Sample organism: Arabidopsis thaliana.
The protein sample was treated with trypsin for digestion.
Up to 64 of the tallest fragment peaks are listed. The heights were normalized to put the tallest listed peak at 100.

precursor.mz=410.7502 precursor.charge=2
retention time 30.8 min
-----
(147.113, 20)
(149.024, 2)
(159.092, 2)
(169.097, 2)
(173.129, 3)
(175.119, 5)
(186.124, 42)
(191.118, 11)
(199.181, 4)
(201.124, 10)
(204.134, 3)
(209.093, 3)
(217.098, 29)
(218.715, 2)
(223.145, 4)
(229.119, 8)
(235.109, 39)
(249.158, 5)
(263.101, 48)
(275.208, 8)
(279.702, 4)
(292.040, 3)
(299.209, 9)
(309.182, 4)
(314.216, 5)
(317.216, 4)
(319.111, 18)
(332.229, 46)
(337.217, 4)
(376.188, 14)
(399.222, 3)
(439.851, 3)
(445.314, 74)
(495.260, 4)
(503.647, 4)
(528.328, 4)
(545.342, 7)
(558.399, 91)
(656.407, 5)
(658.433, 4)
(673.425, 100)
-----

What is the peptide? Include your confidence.
FDILGKK, 99%

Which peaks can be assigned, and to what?
147.113 = y_1, 186.124 = int(GK), 201.124 = int(DI-CO), 229.119 = int(DI), 235.109 = a_2, 263.101 = b_2, 275.208 = y_2, 279.702 = y_5++, 299.209 = int(LGK), 314.216 = y_3-H2O, 332.229 = y_3, 337.217 = y_6++, 376.188 = b_3, 399.222 = int(DILG), 445.314 = y_4, 558.399 = y_5, 673.425 = y_6

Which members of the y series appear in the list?
y1, y2, y3, y4, y5 and y6.

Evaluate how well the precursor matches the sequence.
The theoretical m/z is 410.7500, which gives an error of +0.5 ppm.